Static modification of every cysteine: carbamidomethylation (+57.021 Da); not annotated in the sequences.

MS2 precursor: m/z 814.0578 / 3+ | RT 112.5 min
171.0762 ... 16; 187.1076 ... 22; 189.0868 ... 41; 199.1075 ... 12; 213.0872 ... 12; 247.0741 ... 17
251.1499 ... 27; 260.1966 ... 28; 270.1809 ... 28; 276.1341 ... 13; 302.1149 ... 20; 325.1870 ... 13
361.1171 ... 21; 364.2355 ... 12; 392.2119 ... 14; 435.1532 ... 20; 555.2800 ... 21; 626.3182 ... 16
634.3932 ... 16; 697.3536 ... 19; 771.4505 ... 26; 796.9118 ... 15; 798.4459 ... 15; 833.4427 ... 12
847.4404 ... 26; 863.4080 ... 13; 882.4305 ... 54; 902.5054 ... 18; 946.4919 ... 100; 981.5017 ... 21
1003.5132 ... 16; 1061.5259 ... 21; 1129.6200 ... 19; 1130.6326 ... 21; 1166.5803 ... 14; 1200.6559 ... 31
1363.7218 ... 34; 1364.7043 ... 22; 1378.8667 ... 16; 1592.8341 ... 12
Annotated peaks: {"171.0762": "b2-H2O", "189.0868": "b2", "199.1075": "PT internal", "247.0741": "MD internal", "260.1966": "y2", "302.1149": "b3-H2O", "361.1171": "MDN internal", "435.1532": "b4", "634.3932": "y5", "771.4505": "y6", "796.9118": "y13²⁺", "847.4404": "y14²⁺", "946.4919": "y16²⁺", "1003.5132": "y17²⁺", "1129.6200": "y9", "1130.6326": "y9 13C", "1200.6559": "y10", "1363.7218": "y11", "1592.8341": "y13"}
Possible sequences:
1. STMDNPTTTQYANLMHNFILK | confident, 99%
Formula: C106H166N28O34S2 | Theoretical neutral mass: 2439.1563 Da | Precursor mass error: -1.9 ppm | Cleavages seen: 11 of 20 | From protein: Dynein light chain roadblock-type 1 (Dynlrb1, P62627) | Location: 32-52 | Stretches of unproven order: S1-T2, M3-D4, P6-T7, T9-Q10, N13-M15, N17-I19, L20-K21

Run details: This one is from Mus musculus. Proteolysis was carried out with trypsin. The mass spectrometer used was Q Exactive, with HCD as the fragmentation method.